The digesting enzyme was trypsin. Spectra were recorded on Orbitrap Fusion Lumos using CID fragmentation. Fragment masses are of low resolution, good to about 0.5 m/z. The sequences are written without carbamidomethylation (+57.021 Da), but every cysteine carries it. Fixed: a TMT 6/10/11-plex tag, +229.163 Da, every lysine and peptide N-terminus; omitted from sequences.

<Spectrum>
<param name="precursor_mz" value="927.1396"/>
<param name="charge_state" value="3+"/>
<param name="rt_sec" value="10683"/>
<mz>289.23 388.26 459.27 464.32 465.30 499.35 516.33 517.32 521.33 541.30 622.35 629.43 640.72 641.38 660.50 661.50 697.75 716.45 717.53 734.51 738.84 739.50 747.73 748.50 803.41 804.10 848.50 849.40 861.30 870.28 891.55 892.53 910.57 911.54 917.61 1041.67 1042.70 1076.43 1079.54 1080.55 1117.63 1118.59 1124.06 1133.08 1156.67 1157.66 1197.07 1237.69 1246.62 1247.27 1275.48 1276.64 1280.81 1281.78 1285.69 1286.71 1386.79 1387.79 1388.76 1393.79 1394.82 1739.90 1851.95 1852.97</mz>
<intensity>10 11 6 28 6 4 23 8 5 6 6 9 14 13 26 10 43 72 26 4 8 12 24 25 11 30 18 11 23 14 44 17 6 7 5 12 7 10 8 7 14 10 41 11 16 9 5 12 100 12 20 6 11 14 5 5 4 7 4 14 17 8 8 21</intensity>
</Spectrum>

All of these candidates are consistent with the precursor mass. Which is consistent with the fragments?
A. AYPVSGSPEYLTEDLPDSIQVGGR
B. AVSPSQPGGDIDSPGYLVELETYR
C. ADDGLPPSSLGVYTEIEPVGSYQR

AYPVSGSPEYLTEDLPDSIQVGGR, option A. Matched b and y ion counts: 19 for A, 0 for B and 0 for C.

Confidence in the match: 99%
Fragment annotation: 1246.62: b21(2+), 716.45: y7, 891.55: b7, 697.75: b11(2+), 464.32: b2, 717.53: y7 13C, 660.50: b4, 516.33: y5, 892.53: b7 13C, 1156.67: y11, 870.28: b14(2+), 1393.79: b11, 1117.63: b9, 1041.67: y10, 1280.81: b10, 803.41: b13-H2O(2+), 388.26: y4, 1118.59: b9 13C, 661.50: b4 13C, 289.23: y3, 1076.43: b18(2+), 1157.66: y11 13C, 629.43: y6, 1851.95: b15, 738.84: b12-H2O(2+), 517.32: y5 13C, 911.54: y9-NH3, 1042.70: y10 13C, 910.57: y9-H2O, 465.30: b2 13C, 917.61: b15-H2O(2+), 1285.69: y12, 1286.71: y12 13C, 521.33: y10(2+), 1386.79: y13, 499.35: y5-NH3